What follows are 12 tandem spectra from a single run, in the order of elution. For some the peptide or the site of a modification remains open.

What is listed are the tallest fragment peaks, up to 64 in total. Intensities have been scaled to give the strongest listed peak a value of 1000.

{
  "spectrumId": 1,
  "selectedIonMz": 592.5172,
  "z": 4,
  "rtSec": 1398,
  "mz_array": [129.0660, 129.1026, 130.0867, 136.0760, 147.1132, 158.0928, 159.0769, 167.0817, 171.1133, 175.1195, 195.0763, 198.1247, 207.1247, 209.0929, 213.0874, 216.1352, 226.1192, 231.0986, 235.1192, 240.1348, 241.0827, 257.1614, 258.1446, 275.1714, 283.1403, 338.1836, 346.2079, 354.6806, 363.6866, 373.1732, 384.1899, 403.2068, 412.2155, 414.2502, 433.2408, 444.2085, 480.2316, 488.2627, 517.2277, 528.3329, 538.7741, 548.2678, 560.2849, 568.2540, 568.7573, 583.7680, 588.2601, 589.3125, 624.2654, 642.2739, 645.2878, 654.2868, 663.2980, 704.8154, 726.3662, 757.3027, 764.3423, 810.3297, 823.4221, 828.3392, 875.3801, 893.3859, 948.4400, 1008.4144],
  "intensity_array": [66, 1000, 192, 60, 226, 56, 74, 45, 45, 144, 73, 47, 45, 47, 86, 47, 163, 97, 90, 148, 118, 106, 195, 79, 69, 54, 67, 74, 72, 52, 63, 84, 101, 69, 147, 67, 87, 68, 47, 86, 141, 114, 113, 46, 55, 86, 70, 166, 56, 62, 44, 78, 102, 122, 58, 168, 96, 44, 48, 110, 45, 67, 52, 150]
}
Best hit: EEGSKEDALTGNKDETDDSAQK - 99%
Explained intensity: 55%
Bond coverage: 12 of 21
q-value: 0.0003
Source protein: Protein RecA (recA, P62221)
Peak assignments:
129.10,y1-18
130.09,y1-17
147.11,y1
231.10,a2
241.08,b2-18
257.16,y2-18
258.14,y2-17
275.17,y2
346.21,y3
373.17,int(KED)
433.24,y4
444.21,int(KEDA)
548.27,y5
568.76,y10^2
588.26,prec-17^4
642.27,b6-18
645.29,y6-18
654.29,y12^2
663.30,y6
704.82,y13^2
757.30,b7-18
764.34,y7
828.34,b8-18
875.38,y8-18
893.39,y8
1008.41,y9

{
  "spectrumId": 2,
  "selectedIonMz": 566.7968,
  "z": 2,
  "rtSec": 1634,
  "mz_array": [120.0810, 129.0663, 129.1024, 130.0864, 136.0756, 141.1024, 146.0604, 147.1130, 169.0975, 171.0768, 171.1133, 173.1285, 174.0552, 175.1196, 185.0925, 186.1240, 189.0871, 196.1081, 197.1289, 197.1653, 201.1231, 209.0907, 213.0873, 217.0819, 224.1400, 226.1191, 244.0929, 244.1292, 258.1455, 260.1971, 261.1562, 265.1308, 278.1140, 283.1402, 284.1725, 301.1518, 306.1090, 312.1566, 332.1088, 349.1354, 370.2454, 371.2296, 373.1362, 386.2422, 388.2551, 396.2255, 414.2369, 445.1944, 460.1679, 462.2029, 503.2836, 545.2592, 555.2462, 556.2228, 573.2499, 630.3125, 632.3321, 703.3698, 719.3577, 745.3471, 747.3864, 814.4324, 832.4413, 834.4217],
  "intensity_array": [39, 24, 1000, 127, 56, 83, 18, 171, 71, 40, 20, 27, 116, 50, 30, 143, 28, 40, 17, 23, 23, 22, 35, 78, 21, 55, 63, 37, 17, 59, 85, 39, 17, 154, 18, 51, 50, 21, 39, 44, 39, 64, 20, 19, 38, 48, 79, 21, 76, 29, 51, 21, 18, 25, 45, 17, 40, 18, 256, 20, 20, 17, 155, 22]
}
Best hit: DGKISEDQLK - 99%
Explained intensity: 61%
Bond coverage: 7 of 9
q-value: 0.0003
Source protein: Ribosome-recycling factor (frr, P61310)
Peak assignments:
129.10,y1-18
130.09,y1-17
147.11,y1
260.20,y2
283.14,b3-18
301.15,b3
332.11,int(SED)
370.25,y3-18
371.23,y3-17
373.14,int(EDQ)
386.24,a4
388.26,y3
396.23,b4-18
414.24,b4
445.19,int(ISED)
460.17,int(SEDQ)
503.28,y4
630.31,b6
632.33,y5
719.36,y6
745.35,b7
814.43,y7-18
832.44,y7

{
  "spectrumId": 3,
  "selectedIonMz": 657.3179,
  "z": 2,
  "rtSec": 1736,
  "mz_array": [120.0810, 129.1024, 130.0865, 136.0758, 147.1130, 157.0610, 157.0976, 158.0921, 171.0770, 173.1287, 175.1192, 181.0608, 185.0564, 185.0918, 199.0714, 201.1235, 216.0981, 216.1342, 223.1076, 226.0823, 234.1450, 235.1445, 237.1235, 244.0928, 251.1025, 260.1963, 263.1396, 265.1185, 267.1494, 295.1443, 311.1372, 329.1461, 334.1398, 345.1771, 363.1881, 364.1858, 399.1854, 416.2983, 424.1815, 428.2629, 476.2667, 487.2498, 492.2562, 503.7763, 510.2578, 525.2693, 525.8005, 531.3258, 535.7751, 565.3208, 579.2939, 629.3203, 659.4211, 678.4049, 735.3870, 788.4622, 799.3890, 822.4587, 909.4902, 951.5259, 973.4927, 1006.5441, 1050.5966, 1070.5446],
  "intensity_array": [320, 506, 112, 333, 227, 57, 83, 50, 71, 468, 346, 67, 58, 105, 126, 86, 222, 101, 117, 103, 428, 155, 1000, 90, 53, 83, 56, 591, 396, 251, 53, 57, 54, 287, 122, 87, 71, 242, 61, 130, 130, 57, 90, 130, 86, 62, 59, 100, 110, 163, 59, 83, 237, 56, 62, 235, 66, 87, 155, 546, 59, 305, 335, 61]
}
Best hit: NEPSGSLHGIM[+15.9949]R - 90%
Explained intensity: 22%
Bond coverage: 5 of 11
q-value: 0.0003
Source protein: Threonine--tRNA ligase (thrS, Q73NR2)
Peak assignments:
158.09,y1-17
175.12,y1
216.10,a2
226.08,b2-18
244.09,b2
363.19,y6-17^2
428.26,y4-64
487.25,y9^2
492.26,y4
503.78,y10-64^2
535.78,y10^2
565.32,y5-64
629.32,y5
678.40,y6-64
822.46,y8-64
909.49,y9-64
973.49,y9
1006.54,y10-64
1070.54,y10
Looks chimeric with: TYVYEKDKLR (2+), giving b2 265.12, b3 364.19, y3 416.30, y4 531.33, y5 659.42, y6 788.46, y7 951.53, y8 1050.60

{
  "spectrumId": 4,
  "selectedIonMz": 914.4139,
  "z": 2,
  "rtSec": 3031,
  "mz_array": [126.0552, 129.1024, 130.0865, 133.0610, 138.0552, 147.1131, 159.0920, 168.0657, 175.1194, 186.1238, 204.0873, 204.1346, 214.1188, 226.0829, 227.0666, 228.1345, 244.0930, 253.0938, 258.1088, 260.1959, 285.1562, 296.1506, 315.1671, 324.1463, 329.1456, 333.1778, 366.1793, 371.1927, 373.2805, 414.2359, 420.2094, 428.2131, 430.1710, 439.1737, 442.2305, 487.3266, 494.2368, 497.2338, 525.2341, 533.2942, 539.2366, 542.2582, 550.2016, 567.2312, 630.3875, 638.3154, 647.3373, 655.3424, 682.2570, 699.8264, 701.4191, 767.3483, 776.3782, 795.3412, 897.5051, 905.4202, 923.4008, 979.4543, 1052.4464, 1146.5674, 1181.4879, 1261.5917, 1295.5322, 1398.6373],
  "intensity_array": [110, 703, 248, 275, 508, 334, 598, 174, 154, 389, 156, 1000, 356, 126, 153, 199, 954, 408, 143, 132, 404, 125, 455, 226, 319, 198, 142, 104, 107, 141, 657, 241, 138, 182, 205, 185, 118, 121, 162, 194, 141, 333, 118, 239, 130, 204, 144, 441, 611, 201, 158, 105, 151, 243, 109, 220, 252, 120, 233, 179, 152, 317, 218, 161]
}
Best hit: DQWHDLQEENLSEGK - 99%
Explained intensity: 68%
Bond coverage: 13 of 14
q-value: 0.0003
Source protein: CoA-substrate-specific enzyme activase domain protein (TDE_1695, Q73M16)
Peak assignments:
129.10,y1-18
130.09,y1-17
147.11,y1
159.09,immonium W
186.12,y2-18
204.13,y2
226.08,b2-18
227.07,b2-17
228.13,int(NL)
244.09,b2
253.09,int(HD)
258.11,int(QE)
296.15,int(WH-28)
315.17,y3-18
324.15,int(WH)
333.18,y3
366.18,int(HDL)
371.19,int(LQE)
420.21,y4
430.17,b3
439.17,int(WHD)
494.24,int(HDLQ)
533.29,y5
539.24,a4
550.20,b4-17
567.23,b4
647.34,y6
682.26,b5
699.83,y12^2
767.35,a6
776.38,y7
795.34,b6
905.42,y8
923.40,b7
1052.45,b8
1146.57,y10
1181.49,b9
1261.59,y11
1295.53,b10

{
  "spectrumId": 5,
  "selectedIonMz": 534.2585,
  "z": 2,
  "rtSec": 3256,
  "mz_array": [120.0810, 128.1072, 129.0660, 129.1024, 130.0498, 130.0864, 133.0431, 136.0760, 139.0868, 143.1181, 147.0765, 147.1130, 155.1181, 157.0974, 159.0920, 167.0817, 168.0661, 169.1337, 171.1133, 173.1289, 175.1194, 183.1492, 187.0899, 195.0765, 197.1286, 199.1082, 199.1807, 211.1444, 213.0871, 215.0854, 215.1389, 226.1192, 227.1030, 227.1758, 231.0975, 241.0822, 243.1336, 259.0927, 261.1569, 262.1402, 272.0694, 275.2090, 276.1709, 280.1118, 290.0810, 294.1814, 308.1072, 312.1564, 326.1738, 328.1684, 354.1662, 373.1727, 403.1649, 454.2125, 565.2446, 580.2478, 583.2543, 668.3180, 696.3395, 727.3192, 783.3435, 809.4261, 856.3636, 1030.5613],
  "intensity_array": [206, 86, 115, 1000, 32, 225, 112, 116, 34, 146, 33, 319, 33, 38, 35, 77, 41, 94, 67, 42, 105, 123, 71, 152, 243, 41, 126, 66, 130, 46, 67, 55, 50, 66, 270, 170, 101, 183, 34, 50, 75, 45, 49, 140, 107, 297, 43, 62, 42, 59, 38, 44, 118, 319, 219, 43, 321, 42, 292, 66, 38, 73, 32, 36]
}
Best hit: EEIIEC[+57.0215]FK - 99%
Explained intensity: 55%
Bond coverage: 6 of 7
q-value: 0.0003
Source protein: Transcription elongation factor GreA (greA, Q73J81)
Peak assignments:
120.08,immonium F
129.10,y1-18
130.09,y1-17
133.04,immonium C(cam)
147.11,y1
231.10,a2
241.08,b2-18
259.09,b2
276.17,y2-18
294.18,y2
354.17,b3-18
403.16,int(IEC[+57.0215])
454.21,y3
565.24,y4-18
583.25,y4
696.34,y5
809.43,y6

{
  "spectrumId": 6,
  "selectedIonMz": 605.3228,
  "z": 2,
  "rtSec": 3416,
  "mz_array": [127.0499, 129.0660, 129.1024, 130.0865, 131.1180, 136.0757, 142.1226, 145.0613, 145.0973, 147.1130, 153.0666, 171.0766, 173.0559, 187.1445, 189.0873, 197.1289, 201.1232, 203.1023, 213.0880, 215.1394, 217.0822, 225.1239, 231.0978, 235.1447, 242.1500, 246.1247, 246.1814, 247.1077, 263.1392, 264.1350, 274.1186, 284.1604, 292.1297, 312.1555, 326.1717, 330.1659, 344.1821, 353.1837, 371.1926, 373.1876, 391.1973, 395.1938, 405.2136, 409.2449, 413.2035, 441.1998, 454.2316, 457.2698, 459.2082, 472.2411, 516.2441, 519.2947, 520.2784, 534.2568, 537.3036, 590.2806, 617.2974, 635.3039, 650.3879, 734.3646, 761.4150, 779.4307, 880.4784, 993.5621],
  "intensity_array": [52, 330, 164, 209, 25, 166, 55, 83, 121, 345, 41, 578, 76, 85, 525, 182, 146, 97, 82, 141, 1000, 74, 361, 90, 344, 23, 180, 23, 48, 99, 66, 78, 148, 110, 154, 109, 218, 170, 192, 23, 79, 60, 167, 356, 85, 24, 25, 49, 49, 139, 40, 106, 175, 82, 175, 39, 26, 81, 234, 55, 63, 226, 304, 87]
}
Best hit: TDLTEIQYVK - 99%
Explained intensity: 78%
Bond coverage: 8 of 9
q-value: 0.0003
Source protein: Lipoprotein, putative (TDE_1072, Q73NT0)
Peak assignments:
129.10,y1-18
130.09,y1-17
136.08,immonium Y
147.11,y1
187.14,int(LT-28)
189.09,a2
197.13,int(LT-18)
203.10,int(TE-28)
213.09,int(TE-18)
215.14,int(LT)
217.08,b2
231.10,int(TE)
235.14,int(YV-28)
242.15,int(IQ)
246.18,y2
263.14,int(YV)
264.14,int(QY-28)
292.13,int(QY)
312.16,b3-18
326.17,int(LTE-18)
330.17,b3
344.18,int(LTE)
353.18,int(EIQ-18)
371.19,int(EIQ)
391.20,int(QYV)
405.21,int(IQY)
409.24,y3
413.20,b4-18
457.27,int(LTEI)
459.21,int(DLTE)
472.24,int(TEIQ)
519.29,y4-18
520.28,y4-17
534.26,int(EIQY)
537.30,y4
650.39,y5
761.42,y6-18
779.43,y6
880.48,y7
993.56,y8

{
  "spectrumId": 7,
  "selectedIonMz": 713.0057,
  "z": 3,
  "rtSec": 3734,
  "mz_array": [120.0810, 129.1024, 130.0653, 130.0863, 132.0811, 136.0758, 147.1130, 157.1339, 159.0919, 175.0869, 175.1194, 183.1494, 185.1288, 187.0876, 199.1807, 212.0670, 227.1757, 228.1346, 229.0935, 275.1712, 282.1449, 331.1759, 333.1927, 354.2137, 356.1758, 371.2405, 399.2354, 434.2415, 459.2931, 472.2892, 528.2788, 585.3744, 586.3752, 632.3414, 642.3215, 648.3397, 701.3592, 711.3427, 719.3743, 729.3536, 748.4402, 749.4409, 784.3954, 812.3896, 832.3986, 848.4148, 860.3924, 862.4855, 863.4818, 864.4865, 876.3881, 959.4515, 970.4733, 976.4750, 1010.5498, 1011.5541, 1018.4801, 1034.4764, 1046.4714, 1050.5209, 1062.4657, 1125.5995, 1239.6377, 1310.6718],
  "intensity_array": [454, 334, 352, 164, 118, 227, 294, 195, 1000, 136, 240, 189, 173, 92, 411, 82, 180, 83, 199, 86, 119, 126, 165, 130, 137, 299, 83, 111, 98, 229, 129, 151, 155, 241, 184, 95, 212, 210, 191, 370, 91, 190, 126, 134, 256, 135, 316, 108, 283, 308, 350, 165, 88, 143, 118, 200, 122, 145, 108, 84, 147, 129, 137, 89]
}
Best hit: RLEENSM[+15.9949]WVQESPTTWK - 99%
Explained intensity: 43%
Bond coverage: 13 of 16
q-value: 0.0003
Source protein: Rubrerythrin (TDE_0434, Q73QK9)
Peak assignments:
129.10,y1-18
130.09,y1-17
147.11,y1
159.09,immonium W
333.19,y2
356.18,b6-18^2
371.24,a3
399.24,b3
434.24,y3
528.28,b4
632.34,y5
642.32,b5
701.36,y6-18
711.34,b6-18
719.37,y6
729.35,b6
812.39,b7-64
848.41,y7
876.39,b7
959.45,y8-17
976.48,y8
1034.48,a8
1062.47,b8

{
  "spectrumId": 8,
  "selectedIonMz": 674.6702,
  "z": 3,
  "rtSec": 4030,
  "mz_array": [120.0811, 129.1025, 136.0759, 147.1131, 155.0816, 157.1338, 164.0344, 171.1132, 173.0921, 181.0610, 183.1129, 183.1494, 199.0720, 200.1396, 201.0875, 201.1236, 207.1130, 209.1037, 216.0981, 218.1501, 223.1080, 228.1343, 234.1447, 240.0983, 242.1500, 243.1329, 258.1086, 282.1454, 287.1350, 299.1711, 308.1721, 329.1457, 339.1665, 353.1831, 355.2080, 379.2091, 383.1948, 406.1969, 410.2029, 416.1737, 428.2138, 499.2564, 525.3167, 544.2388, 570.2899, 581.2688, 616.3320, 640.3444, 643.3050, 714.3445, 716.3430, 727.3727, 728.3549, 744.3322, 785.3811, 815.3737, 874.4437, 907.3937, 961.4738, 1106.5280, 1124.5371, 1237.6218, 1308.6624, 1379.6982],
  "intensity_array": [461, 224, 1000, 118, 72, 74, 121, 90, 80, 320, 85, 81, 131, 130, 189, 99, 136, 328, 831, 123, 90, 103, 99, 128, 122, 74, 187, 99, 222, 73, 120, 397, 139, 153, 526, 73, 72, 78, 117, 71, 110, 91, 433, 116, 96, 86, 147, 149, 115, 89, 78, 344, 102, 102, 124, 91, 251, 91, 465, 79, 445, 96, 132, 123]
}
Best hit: SQAEQVAAIYSFSDGLHAK - 99%
Explained intensity: 77%
Bond coverage: 16 of 18
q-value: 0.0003
Source protein: Adenylate/guanylate cyclase catalytic domain protein (TDE_0401, Q73QP2)
Peak assignments:
120.08,immonium F
129.10,y1-18
136.08,immonium Y
147.11,y1
171.11,int(VA)
173.09,int(AE-28)
199.07,b2-17
200.14,y2-18
201.09,int(AE)
201.12,y2-17
209.10,int(HA)
216.10,b2
218.15,y2
228.13,int(QV)
240.10,int(EQ-18)
242.15,int(VAA)
258.11,int(EQ)
287.14,b3
299.17,int(QVA)
308.17,int(GLH)
329.15,int(QAE)
355.21,y3
379.21,int(GLHA)
416.17,b4
428.21,int(AEQV)
525.32,y5
544.24,b5
640.34,y6
643.31,b6
714.34,b7
727.37,y7
785.38,b8
874.44,y8
961.47,y9
1106.53,y10-18
1124.54,y10
1237.62,y11
1308.66,y12
1379.70,y13

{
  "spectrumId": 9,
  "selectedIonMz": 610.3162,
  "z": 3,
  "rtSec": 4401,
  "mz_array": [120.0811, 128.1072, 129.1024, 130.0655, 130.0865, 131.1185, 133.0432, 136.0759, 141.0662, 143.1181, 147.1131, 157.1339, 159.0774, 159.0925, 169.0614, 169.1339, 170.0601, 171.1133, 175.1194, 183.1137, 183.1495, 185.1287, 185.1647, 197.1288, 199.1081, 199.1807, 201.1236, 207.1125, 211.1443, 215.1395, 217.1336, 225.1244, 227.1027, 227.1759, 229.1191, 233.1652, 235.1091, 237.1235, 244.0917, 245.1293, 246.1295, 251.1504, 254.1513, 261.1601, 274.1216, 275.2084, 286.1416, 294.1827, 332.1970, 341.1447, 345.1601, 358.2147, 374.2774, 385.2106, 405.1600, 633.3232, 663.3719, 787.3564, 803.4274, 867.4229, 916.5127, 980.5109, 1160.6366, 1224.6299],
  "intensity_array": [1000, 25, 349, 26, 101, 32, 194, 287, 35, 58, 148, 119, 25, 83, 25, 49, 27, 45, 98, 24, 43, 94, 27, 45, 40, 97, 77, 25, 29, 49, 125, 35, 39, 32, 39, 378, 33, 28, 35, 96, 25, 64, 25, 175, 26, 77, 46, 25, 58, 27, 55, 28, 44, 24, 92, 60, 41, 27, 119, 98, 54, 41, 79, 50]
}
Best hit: FLALC[+57.0215]PFIGM[+15.9949]SSDVKK - 99%
Explained intensity: 69%
Bond coverage: 9 of 15
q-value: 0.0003
Source protein: Na(+)-translocating NADH-quinone reductase, E subunit (nqrE, Q73PG5)
Peak assignments:
120.08,immonium F
129.10,y1-18
130.09,y1-17
133.04,immonium C(cam)
143.12,int(IG-28)
147.11,y1
157.13,int(LA-28)
171.11,int(IG)
185.13,int(LA)
217.13,int(PF-28)
233.17,a2
245.13,int(PF)
246.13,int(LC[+57.0215]-28)
261.16,b2
274.12,int(LC[+57.0215])
275.21,y2
332.20,b3
345.16,int(ALC[+57.0215])
358.21,int(PFI)
374.28,y3
405.16,int(C[+57.0215]PF)
663.37,y6
803.43,y8-64
867.42,y8
916.51,y9-64
980.51,y9
1160.64,y11-64
1224.63,y11

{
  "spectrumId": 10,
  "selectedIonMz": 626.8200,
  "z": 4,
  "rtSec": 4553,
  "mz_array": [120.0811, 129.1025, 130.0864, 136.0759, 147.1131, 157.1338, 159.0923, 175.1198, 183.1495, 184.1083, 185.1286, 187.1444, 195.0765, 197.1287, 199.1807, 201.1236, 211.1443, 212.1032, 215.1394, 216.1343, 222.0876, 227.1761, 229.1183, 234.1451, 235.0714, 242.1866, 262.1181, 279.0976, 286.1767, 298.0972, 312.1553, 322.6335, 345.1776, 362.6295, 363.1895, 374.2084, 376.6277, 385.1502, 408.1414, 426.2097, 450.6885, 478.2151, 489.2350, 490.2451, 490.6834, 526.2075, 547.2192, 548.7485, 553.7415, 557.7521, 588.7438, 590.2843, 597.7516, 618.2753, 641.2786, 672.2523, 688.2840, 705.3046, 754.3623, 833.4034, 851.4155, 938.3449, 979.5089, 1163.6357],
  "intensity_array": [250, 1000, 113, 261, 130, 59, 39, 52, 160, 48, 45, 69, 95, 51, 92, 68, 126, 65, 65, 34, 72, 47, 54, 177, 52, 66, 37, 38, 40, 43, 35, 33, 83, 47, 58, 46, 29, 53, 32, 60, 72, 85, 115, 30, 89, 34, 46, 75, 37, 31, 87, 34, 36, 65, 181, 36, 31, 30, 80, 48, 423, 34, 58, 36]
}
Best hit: NPGGYC[+57.0215]HIDLTLALKPLYDESK - 90%
Explained intensity: 60%
Bond coverage: 10 of 21
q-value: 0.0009
Source protein: Peptide methionine sulfoxide reductase MsrA (msrA, Q73PT7)
Peak assignments:
129.10,y1-18
130.09,y1-17
136.08,immonium Y
147.11,y1
184.11,a2
195.08,b2-17
212.10,b2
216.13,y2-18
234.15,y2
286.18,int(TLA)
345.18,y3-18
363.19,y3
374.21,int(PLY)
408.14,int(YDE)
426.21,y7^2
478.22,y4
489.24,int(PLYD)
526.21,int(C[+57.0215]HID)
618.28,int(PLYDE)
641.28,y5
672.25,int(PGGYC[+57.0215]H)
754.36,y6
833.40,y7-18
851.42,y7
979.51,y8
1163.64,y10

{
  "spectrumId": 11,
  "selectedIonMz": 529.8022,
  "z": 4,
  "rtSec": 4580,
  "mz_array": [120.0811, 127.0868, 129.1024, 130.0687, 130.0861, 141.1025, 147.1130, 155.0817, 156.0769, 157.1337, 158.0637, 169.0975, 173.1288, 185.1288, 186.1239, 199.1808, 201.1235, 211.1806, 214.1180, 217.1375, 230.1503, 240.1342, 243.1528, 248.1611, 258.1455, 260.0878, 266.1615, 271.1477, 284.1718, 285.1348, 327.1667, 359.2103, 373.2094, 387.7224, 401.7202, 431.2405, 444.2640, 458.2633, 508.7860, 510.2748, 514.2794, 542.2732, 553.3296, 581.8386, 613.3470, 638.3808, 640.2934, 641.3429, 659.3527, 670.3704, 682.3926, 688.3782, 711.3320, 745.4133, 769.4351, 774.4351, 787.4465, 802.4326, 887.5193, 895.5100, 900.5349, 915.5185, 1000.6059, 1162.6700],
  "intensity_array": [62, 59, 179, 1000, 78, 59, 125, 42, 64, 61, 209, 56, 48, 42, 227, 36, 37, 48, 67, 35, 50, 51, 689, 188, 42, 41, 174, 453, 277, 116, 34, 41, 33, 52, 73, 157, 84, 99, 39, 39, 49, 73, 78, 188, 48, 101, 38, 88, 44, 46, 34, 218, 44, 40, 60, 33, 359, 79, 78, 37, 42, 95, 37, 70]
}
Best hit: NVGDSIAAILGPLGRPSHITK - 90%
Explained intensity: 21%
Bond coverage: 8 of 20
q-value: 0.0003
Source protein: Oxidoreductase, NAD-binding (TDE_0408, Q73QN5)
Peak assignments:
129.10,y1-18
130.09,y1-17
147.11,y1
186.12,a2
214.12,b2
230.15,y2-18
248.16,y2
553.33,y10^2
581.84,y11^2
638.38,y12^2
640.29,b7-17
682.39,y6
711.33,b8-17
895.51,y8
1162.67,y11

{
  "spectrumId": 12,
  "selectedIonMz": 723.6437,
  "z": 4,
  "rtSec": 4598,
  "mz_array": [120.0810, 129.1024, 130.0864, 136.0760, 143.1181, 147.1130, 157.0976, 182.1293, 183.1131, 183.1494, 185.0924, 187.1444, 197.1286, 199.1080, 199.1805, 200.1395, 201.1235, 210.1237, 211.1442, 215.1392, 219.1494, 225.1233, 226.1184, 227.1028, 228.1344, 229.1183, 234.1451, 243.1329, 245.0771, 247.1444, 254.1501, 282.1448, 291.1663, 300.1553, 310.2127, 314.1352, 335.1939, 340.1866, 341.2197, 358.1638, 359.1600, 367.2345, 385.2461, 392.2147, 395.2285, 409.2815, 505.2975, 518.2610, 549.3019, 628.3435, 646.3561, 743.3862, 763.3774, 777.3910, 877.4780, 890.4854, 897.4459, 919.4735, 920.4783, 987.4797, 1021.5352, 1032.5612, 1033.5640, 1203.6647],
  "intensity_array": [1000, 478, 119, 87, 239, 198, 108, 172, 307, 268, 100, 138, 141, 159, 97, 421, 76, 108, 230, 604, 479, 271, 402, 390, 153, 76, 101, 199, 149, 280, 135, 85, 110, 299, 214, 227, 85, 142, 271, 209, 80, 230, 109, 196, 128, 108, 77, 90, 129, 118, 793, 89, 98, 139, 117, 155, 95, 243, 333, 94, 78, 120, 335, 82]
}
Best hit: QVFASIDKDLPQPIVVVQHMPPGFTK - 60%; or another sequence or form - 40%
Peak assignments:
120.08,immonium F
129.10,y1-18
130.09,y1-17
147.11,y1
200.14,a2
210.12,b2-18
228.13,b2
310.21,int(PIV)
395.23,y3
409.28,int(PIVV)
549.30,y5
628.34,b6-18
646.36,b6
777.39,y7
987.48,b9-17

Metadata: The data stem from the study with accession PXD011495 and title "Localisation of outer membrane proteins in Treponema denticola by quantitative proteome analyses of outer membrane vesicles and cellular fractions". organism=Treponema denticola ATCC 35405. Protein cleavage by trypsin. The peptide ions were fragmented by HCD; the mass spectrometer was Q Exactive.